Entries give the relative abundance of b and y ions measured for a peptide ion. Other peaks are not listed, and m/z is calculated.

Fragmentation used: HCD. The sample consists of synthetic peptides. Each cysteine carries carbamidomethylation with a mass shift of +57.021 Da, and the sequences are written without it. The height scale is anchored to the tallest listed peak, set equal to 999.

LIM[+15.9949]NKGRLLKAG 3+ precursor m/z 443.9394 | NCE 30
147.076 ; intensité 80 "y2"
227.175 ; intensité 130 "b2"
275.171 ; intensité 90 "y3"
357.735 ; intensité 40 "y7^2"
374.211 ; intensité 30 "b3"
415.239 ; intensité 40 "b7^2"
421.782 ; intensité 50 "y8^2"
471.781 ; intensité 40 "b8^2"
478.804 ; intensité 210 "y9^2"
528.323 ; intensité 10 "b9^2"
552.321 ; intensité 999 "y10^2"
592.371 ; intensité 60 "b10^2"
608.863 ; intensité 410 "y11^2"
714.462 ; intensité 90 "y7"
829.471 ; intensité 40 "b7"
842.557 ; intensité 40 "y8"
942.555 ; intensité 20 "b8"
956.600 ; intensité 30 "y9"

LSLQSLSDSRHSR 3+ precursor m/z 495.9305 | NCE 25
201.123 ; intensité 190 "b2"
314.207 ; intensité 10 "b3"
321.675 ; intensité 210 "y5^2"
379.189 ; intensité 10 "y6^2"
422.705 ; intensité 60 "y7^2"
442.266 ; intensité 30 "b4"
479.247 ; intensité 100 "y8^2"
522.763 ; intensité 699 "y9^2"
586.792 ; intensité 719 "y10^2"
642.343 ; intensité 20 "y5"
643.334 ; intensité 889 "y11^2"
686.850 ; intensité 999 "y12^2"

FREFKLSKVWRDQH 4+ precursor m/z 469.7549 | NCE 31
156.077 ; intensité 749 "y1"
284.135 ; intensité 125 "y2"
304.177 ; intensité 83 "b2"
352.518 ; intensité 42 "y8^3"
354.695 ; intensité 125 "b5^2"
390.212 ; intensité 208 "y9^3"
411.237 ; intensité 583 "b6^2"
420.709 ; intensité 166 "y6^2"
432.911 ; intensité 42 "y10^3"
433.219 ; intensité 416 "b3"
454.753 ; intensité 83 "b7^2"
481.933 ; intensité 250 "y11^3"
484.757 ; intensité 250 "y7^2"
518.801 ; intensité 83 "b8^2"
528.273 ; intensité 999 "y8^2"
531.628 ; intensité 666 "b12^3"
555.263 ; intensité 42 "y4"
568.335 ; intensité 42 "b9^2"
574.314 ; intensité 250 "b13^3"
580.288 ; intensité 541 "b4"
584.815 ; intensité 624 "y9^2"
648.862 ; intensité 42 "y10^2"
708.383 ; intensité 541 "b5"
741.343 ; intensité 250 "y5"
840.411 ; intensité 208 "y6"

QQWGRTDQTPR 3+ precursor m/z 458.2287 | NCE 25
175.119 ; intensité 10 "y1"
257.124 ; intensité 30 "b2"
272.172 ; intensité 50 "y2"
373.219 ; intensité 50 "y3"
437.230 ; intensité 50 "y7^2"
465.741 ; intensité 839 "y8^2"
501.278 ; intensité 120 "y4"
558.781 ; intensité 999 "y9^2"
622.810 ; intensité 70 "y10^2"
717.353 ; intensité 20 "y6"

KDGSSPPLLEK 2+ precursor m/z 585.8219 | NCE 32
147.113 ; intensité 526 "y1"
244.129 ; intensité 237 "b2"
276.155 ; intensité 500 "y2"
286.637 ; intensité 79 "b6^2"
301.151 ; intensité 53 "b3"
335.164 ; intensité 158 "b7^2"
348.718 ; intensité 13 "y6^2"
388.183 ; intensité 53 "b4"
389.239 ; intensité 316 "y3"
391.706 ; intensité 39 "b8^2"
448.248 ; intensité 26 "b9^2"
475.215 ; intensité 158 "b5"
502.324 ; intensité 53 "y4"
572.267 ; intensité 118 "b6"
599.376 ; intensité 171 "y5"
669.320 ; intensité 26 "b7"
696.429 ; intensité 999 "y6"
782.404 ; intensité 487 "b8"
783.461 ; intensité 302 "y7"
870.493 ; intensité 92 "y8"
895.488 ; intensité 355 "b9"
927.515 ; intensité 592 "y9"
1024.531 ; intensité 289 "b10"
1042.542 ; intensité 907 "y10"

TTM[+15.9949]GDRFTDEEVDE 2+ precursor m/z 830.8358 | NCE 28
148.060 ; intensité 230 "y1"
203.103 ; intensité 170 "b2"
263.087 ; intensité 999 "y2"
350.138 ; intensité 30 "b3"
362.156 ; intensité 200 "y3"
407.159 ; intensité 10 "b4"
491.198 ; intensité 40 "y4"
521.219 ; intensité 110 "b9^2"
522.186 ; intensité 20 "b5"
585.740 ; intensité 360 "b10^2"
620.241 ; intensité 20 "y5"
627.760 ; intensité 40 "y10^2"
650.262 ; intensité 909 "b11^2"
656.270 ; intensité 40 "y11^2"
678.288 ; intensité 70 "b6"
699.796 ; intensité 130 "b12^2"
757.309 ; intensité 150 "b13^2"
825.356 ; intensité 80 "b7"
926.404 ; intensité 140 "b8"
1041.431 ; intensité 150 "b9"
1139.485 ; intensité 10 "y9"
1170.473 ; intensité 200 "b10"
1299.516 ; intensité 609 "b11"
1311.534 ; intensité 90 "y11"
1398.584 ; intensité 300 "b12"
1458.569 ; intensité 40 "y12"
1513.611 ; intensité 30 "b13"

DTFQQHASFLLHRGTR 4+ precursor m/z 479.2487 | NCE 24
217.082 ; intensité 110 "b2"
432.242 ; intensité 20 "y11^3"
474.929 ; intensité 40 "y12^3"
500.296 ; intensité 10 "y8^2"
517.615 ; intensité 110 "y13^3"
543.812 ; intensité 50 "y9^2"
566.638 ; intensité 999 "y14^3"
579.331 ; intensité 40 "y10^2"
600.320 ; intensité 30 "y15^3"
647.860 ; intensité 50 "y11^2"
711.889 ; intensité 50 "y12^2"